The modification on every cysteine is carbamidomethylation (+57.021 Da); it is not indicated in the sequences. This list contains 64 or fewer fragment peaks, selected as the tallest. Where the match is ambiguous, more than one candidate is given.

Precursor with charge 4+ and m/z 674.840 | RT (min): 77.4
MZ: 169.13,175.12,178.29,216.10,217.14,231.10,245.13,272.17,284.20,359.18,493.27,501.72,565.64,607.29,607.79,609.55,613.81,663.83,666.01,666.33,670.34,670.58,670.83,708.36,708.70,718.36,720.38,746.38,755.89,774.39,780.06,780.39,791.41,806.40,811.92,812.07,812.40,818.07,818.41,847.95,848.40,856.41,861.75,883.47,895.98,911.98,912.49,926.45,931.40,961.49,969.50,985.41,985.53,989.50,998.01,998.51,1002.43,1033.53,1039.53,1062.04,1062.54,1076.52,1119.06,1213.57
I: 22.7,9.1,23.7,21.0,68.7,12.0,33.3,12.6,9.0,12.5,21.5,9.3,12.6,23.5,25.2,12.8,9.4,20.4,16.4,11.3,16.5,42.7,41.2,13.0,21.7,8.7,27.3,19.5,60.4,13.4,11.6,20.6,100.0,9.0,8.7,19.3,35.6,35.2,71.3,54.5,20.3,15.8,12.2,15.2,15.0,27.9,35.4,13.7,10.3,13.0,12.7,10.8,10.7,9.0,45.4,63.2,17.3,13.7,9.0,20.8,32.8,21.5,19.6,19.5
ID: IMNTNGAGDGALAALLHDITANSYHR
Estimated probability: 99%
Other candidates: none
Modified residues: none | Formula: C114H182N36O38S | Calculated mass: 2695.3136 Da | Intensity explained: 79% | Bond coverage: 20 of 25 | Protein: Guanosine-inosine kinase (gsk, P0AEW8) | Protein positions: 350-375 | Measured neutral mass: 2695.331 Da | Order taken from the database: T20-H25
Ion assignments: 791.41 y14^2+; 818.41 y24^3+ M+1; 217.14 a2; 998.51 y19^2+ M+1; 755.89 y13^2+; 847.95 y15^2+; 998.01 y19^2+; 670.58 precursor-NH3^4+; 670.83 precursor-NH3^4+ M+1; 912.49 y17^2+ M+1; 818.07 y24^3+; 245.13 b2; 1062.54 y21^2+ M+1; 911.98 y17^2+; 720.38 y12^2+; 607.79 y10^2+ M+1; 607.29 y10^2+; 708.70 y21^3+ M+1; 1076.52 y9; 216.10 int. NT; 1062.04 y21^2+; 780.39 y23^3+ M+1; 663.83 y11^2+; 848.40 y7; 1119.06 y22^2+; 746.38 y22^3+; 1213.57 y10; 1002.43 b11; 670.34 precursor-H2O^4+; 883.47 y16^2+; 1033.53 y20^2+; 708.36 y21^3+; 961.49 y8; 969.50 y18^2+; 565.64 y15^3+; 359.18 b3; 861.75 y25^3+; 780.06 y23^3+; 985.41 b11-NH3; 931.40 b10; 613.81 y24^4+; 175.12 y1; 989.50 y19-NH3^2+

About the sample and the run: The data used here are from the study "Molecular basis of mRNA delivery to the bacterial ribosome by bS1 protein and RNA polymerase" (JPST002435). The biological material was derived from Escherichia coli. The digestion used trypsin. The instrument in this experiment was Orbitrap Fusion Lumos; ions were fragmented by HCD.